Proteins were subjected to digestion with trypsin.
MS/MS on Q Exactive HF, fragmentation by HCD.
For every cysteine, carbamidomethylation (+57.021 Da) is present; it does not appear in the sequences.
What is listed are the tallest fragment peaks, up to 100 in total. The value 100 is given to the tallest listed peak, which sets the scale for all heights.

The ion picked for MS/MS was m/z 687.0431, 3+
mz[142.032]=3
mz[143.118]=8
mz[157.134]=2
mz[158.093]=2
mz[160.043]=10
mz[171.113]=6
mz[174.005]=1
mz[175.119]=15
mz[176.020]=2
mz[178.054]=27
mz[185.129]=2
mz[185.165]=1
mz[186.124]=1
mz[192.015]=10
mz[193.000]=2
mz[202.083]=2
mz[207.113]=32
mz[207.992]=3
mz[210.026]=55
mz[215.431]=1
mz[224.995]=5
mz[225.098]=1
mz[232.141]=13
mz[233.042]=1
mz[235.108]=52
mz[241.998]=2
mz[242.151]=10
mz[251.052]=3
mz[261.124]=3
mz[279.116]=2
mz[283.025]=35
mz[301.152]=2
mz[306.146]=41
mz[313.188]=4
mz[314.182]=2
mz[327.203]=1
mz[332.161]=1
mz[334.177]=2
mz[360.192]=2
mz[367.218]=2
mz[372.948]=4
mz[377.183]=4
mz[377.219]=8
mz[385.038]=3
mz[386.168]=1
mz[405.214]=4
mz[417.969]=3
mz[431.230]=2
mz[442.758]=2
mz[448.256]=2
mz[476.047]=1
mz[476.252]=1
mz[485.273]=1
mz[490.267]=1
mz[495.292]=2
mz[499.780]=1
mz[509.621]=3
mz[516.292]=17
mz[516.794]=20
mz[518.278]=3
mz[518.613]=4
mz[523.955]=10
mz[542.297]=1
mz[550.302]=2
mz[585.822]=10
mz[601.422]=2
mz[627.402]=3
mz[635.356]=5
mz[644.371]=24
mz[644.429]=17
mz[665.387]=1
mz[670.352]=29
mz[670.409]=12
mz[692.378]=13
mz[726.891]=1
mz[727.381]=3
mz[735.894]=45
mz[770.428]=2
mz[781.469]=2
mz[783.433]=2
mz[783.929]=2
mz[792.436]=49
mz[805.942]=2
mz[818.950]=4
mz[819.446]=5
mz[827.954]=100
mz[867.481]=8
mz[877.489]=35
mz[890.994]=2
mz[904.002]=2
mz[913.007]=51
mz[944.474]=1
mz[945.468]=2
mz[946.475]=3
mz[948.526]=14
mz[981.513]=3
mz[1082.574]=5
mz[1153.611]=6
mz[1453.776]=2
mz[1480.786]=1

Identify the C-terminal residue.
R, arginine.

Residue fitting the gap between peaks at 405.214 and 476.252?
A gap of 71.038 fits alanine (A), residue mass 71.037.

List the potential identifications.
YAAVALSNVATNPNRTQLR
Assignment confidence: confident, 99%

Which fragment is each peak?
internal AV-CO	143.118
internal AL-CO	157.134
y1-NH3	158.093
internal AV	171.113
y1	175.119
internal AL	185.129
internal SN	202.083
a2	207.113
b2	235.108
internal QL	242.151
internal SNV	301.152
b3	306.146
internal AAVA	313.188
a4	377.219
b4	405.214
y7(2+)	442.758
a5	448.256
b5	476.252
y8(2+)	499.780
y9(2+)	550.302
y10(2+)	585.822
y11(2+)	635.356
y12(2+)	692.378
y13-H2O(2+)	726.891
y13-NH3(2+)	727.381
y13(2+)	735.894
y6-NH3	770.428
y14-H2O(2+)	783.433
y14-NH3(2+)	783.929
y14(2+)	792.436
y15-H2O(2+)	818.950
y15-NH3(2+)	819.446
y15(2+)	827.954
y7-NH3	867.481
y16(2+)	877.489
y17-H2O(2+)	904.002
y17(2+)	913.007
y18(2+)	948.526
y9-NH3	1082.574
y10-NH3	1153.611

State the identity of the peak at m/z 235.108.
Identity of m/z 235.108: b2 - the first 2 residues (YA), charge 1+.

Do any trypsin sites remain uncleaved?
Uncut after R15; total 1.

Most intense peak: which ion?
m/z 827.954, ion y15(2+), the last 15 residues (ALSNVATNPNRTQLR), charge 2+.

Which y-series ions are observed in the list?
y1, y7, y8, y9, y10, y11, y12, y13, y14, y15, y16, y17 and y18.